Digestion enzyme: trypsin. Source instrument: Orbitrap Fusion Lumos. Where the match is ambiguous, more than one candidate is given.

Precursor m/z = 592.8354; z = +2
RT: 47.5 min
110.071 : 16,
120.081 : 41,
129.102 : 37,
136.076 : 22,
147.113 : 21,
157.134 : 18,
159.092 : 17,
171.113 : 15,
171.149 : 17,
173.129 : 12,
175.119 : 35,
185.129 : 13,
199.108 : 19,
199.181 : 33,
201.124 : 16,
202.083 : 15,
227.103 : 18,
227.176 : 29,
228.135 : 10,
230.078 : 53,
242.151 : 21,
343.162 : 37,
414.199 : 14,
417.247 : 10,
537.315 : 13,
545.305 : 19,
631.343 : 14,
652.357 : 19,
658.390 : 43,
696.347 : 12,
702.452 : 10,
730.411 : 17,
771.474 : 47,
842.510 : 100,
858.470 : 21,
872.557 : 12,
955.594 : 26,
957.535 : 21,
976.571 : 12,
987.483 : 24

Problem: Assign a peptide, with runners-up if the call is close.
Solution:
  NDIALLQLER - very high, 99%

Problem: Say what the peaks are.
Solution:
| m/z | ion |
|---|---|
| 175.119 | y1 |
| 417.247 | y3 |
| 545.305 | y4 |
| 658.390 | y5 |
| 771.474 | y6 |
| 842.510 | y7 |
| 955.594 | y8 |
| 230.078 | b2 |
| 343.162 | b3 |
| 414.199 | b4 |
| 202.083 | a2 |
| 157.134 | internal-IA-CO |
| 185.129 | internal-IA |
| 199.181 | internal-LL-CO |
| 227.176 | internal-LL |
| 242.151 | internal-LQ |

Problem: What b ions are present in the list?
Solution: b2, b3 and b4.

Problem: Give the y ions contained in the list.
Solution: y1, y3, y4, y5, y6, y7 and y8.